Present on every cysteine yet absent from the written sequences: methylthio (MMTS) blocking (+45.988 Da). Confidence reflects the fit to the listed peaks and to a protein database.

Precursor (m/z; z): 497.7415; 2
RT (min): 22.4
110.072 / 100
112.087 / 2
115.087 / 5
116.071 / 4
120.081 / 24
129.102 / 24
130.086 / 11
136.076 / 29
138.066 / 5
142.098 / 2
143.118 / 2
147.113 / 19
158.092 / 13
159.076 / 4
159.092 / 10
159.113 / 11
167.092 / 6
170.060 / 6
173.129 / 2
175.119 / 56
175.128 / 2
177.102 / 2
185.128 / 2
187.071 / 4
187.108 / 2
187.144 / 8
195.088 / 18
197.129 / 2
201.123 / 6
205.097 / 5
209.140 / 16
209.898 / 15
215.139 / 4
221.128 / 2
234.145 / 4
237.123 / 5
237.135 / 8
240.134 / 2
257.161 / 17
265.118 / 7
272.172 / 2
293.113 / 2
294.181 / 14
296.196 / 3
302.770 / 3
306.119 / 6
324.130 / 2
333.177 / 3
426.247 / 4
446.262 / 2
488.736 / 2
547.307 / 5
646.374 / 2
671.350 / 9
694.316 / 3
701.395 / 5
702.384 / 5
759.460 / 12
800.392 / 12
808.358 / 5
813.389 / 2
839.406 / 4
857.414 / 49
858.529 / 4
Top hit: HGETFTFR (98%)
Modifications: none; Explained intensity: 50%; Cleavages seen: 4 of 7; Protein: Breast cancer anti-estrogen resistance protein 3 (BCAR3, O75815); Observed mass: 993.468 Da
Fragment ions: 175.12 [y1], 671.35 [y5], 800.39 [y6], 857.41 [y7], 195.09 [b2], 324.13 [b3], 158.09 [y1-NH3], 839.41 [y7-H2O], 306.12 [b3-H2O], 167.09 [a2], 488.74 [precursor-H2O(2+)], 159.08 [internal GE-CO], 187.07 [internal GE], 110.07 [imm. H], 112.09 [imm. R-NH3], 120.08 [imm. F]
Likely co-fragmented peptide: HVLVTLGEK [z=2] - 147.11 [y1], 237.14 [b2], 333.18 [y3], 446.26 [y4], 547.31 [y5], 646.37 [y6], 759.46 [y7], 858.53 [y8]

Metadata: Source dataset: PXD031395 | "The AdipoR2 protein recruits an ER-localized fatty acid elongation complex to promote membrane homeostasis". Species in the dataset: Caenorhabditis elegans and Homo sapiens. Anti-HA immunoprecipitation, glycine elution; FASP (worms) or S-Trap (HEK293) trypsin digestion, C18 desalting; nanoLC C18 reversed-phase, data-dependent acquisition on Q Exactive HF (HCD) or Orbitrap Fusion (CID, ion trap); Proteome Discoverer/Mascot search. The sample: strain: HEK293; material: cells; genotype: HA::AdipoR2 stable expression; extract: anti-HA immunoprecipitate; method: Q Exactive HF, HCD. The protease used was trypsin. Note that fragmentation was by HCD.